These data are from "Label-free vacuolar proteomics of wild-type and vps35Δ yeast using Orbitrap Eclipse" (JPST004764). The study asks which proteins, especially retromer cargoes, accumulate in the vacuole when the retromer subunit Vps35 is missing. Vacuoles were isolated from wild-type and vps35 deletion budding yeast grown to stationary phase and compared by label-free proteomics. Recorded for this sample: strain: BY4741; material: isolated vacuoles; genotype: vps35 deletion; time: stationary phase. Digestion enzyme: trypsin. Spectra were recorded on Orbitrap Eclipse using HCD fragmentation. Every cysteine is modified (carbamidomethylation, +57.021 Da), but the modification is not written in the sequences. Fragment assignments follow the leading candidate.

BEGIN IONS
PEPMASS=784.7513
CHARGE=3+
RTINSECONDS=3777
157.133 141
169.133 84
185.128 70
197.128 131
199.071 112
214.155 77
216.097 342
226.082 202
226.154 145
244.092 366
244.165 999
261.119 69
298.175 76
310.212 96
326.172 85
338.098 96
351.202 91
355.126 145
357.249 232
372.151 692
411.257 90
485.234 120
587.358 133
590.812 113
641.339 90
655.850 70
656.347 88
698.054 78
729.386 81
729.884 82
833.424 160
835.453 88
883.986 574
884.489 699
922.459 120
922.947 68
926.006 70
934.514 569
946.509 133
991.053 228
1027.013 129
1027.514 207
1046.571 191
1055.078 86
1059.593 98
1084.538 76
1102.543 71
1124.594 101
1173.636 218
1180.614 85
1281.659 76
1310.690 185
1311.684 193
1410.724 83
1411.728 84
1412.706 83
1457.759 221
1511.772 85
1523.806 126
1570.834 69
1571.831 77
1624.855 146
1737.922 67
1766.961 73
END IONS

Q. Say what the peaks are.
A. {"244.165": "y2+", "357.249": "y3+", "587.358": "y5+", "833.424": "y7+", "946.509": "y8+", "1059.593": "y9+", "1173.636": "y10+", "1310.690": "y11+", "655.850": "y11++", "1457.759": "y12+", "729.386": "y12++", "1570.834": "y13+", "835.453": "y14++", "1766.961": "y15+", "883.986": "y15++", "934.514": "y16++", "991.053": "y17++", "1055.078": "y18++", "244.092": "b2+", "372.151": "b3+", "485.234": "b4+", "226.154": "y2-H2O+", "1046.571": "y18-NH3++", "226.082": "b2-H2O+", "355.126": "b3-NH3+", "216.097": "a2+", "169.133": "internal PV-CO", "197.128": "internal PV", "298.175": "internal TPV", "310.212": "internal PVI", "411.257": "internal ITPV", "656.347": "y11++ iso1", "729.884": "y12++ iso1", "884.489": "y15++ iso1", "1311.684": "y11+ iso1", "1571.831": "y13+ iso1"}

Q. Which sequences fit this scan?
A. NEQITPVIFHNLIMDMVLPK (confidence 0.99)

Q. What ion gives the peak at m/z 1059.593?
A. The identity of the m/z 1059.593 peak is y9+: the last 9 residues (LIMDMVLPK), charge 1+.

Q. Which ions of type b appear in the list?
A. b2, b3 and b4.

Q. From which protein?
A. Vacuolar v-SNARE NYV1 (NYV1, Q12255), residues 38 to 57.